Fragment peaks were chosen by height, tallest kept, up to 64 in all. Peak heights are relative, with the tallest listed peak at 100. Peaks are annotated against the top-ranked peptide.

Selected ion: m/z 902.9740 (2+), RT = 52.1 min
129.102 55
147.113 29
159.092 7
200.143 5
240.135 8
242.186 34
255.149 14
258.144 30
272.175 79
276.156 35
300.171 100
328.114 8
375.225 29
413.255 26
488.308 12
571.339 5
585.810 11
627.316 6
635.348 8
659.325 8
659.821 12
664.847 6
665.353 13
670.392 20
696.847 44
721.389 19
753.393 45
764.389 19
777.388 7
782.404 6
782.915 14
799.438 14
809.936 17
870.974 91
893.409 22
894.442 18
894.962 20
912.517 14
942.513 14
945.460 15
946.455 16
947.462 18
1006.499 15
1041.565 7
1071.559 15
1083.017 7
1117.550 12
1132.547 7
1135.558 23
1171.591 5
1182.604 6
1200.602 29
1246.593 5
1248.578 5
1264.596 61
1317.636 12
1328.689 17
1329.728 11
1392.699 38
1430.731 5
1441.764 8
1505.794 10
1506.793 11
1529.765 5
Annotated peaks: y1 147.11, y2 276.16, y3 375.23, y4 488.31, y5 635.35, y6 764.39, y8 1006.50, y9 1135.56, y10 1264.60, y11 1392.70, y11²⁺ 696.85, y12 1505.79, y12²⁺ 753.39, y13²⁺ 809.94, b2 300.17, b3 413.26, b5 670.39, b6 799.44, b7 912.52, b8 1041.57, b9²⁺ 585.81, b10 1317.64, b10²⁺ 659.33, b11 1430.73, y1-H2O 129.10, y2-H2O 258.14, y8-CH4SO 942.51, y9-CH4SO 1071.56, y9-H2O 1117.55, y10-CH4SO 1200.60, y10-H2O 1246.59, y11-CH4SO 1328.69, y11-CH4SO²⁺ 664.85, y12-CH4SO²⁺ 721.39, b6-NH3 782.40, a2 272.18, parent-CH4SO²⁺ 870.97, internal IK 242.19, imm(W) 159.09, y12 isotope 1506.79
Proposed sequence: WLIKEELEEM[Oxidation]LVEK (99%)
PTMs: oxidation on M10; Precursor error: +0.3 ppm; Bonds covered: 13 of 13; From protein: Small ribosomal subunit protein uS9m (MRPS9, P82933); Neutral mass: 1803.933 Da; Order taken from the database: none

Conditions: Sample organism: Homo sapiens. Protease used: trypsin. How were the ions fragmented? By HCD.